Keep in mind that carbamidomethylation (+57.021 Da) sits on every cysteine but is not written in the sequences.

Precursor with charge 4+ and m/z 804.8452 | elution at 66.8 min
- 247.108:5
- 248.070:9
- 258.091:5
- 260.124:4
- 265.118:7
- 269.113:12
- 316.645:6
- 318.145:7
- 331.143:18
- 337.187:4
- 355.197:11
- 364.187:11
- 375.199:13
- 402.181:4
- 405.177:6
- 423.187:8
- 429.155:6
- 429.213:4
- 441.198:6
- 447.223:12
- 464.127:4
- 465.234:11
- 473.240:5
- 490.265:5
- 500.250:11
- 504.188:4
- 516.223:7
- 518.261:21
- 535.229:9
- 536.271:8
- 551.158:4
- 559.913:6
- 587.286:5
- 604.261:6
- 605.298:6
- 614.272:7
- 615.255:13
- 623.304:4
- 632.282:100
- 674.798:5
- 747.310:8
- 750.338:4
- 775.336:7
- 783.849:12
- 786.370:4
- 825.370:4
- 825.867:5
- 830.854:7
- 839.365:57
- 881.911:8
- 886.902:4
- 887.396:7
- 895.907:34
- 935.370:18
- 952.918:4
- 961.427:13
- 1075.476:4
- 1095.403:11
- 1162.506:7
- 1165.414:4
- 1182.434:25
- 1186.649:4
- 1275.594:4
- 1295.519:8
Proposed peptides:
1. CGLANPHTSHCLGSGQIMISCMGDPCGNGK (99%)
Elemental formula: C127H206N42O44S6; Mass error: +0.6 ppm; Cleavages seen: 17 of 29; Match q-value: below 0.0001; Protein match: Methanethiol oxidase (selenbp1, A0A8C4DN00); Location: 146-175; Species: Dicentrarchus labrax; Precursor neutral mass: 3215.352 Da
Fragment annotation:
- 375.199: y4
- 535.229: y5
- 632.282: y6
- 316.645: y6^2+
- 747.310: y7
- 935.370: y9
- 1095.403: y10
- 1182.434: y11
- 1295.519: y12
- 331.143: b3
- 402.181: b4
- 516.223: b5
- 750.338: b7
- 1075.476: b10
- 674.798: b12^2+
- 775.336: b15^2+
- 839.365: b16^2+
- 559.913: b16^3+
- 895.907: b17^2+
- 961.427: b18^2+
- 615.255: y6-17
- 1165.414: y11-17
- 830.854: b16-17^2+
- 886.902: b17-18^2+
- 887.396: b17-17^2+
- 952.918: b18-17^2+
- 248.070: internal SC
- 258.091: internal PC
- 429.155: internal PCGN
- 464.127: internal CMGD

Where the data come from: Sample organism: Dicentrarchus labrax. Sample details: material: liver; time: 85 days of feeding. Proteins were digested with trypsin. Instrument = Q Exactive.